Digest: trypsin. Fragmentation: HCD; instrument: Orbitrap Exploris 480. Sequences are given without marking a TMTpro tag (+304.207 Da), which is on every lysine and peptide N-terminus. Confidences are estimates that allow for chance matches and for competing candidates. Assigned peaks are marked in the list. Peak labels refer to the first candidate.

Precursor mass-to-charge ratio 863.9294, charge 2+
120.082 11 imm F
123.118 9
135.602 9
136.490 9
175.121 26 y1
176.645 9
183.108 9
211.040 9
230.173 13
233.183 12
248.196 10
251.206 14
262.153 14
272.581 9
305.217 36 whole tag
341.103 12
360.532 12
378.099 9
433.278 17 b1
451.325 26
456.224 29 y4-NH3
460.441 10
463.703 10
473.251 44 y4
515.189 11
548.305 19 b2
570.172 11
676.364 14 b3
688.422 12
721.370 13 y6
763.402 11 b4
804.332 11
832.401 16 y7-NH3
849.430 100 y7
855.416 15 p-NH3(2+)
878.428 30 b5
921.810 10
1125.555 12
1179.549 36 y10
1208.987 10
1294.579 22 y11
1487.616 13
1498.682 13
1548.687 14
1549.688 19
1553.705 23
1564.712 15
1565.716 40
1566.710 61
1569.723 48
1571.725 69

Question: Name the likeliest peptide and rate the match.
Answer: QDQSDQFTPSNR
Probability: 0.98

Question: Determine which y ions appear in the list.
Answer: y1, y4, y6, y7, y10 and y11.

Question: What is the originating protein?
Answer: Zinc finger protein 827 (Znf827, Q505G8), residues 176 to 187; it is shared, with other genes numbering 1.

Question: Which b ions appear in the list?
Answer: b1, b2, b3, b4 and b5.

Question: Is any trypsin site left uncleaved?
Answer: No missed cleavages.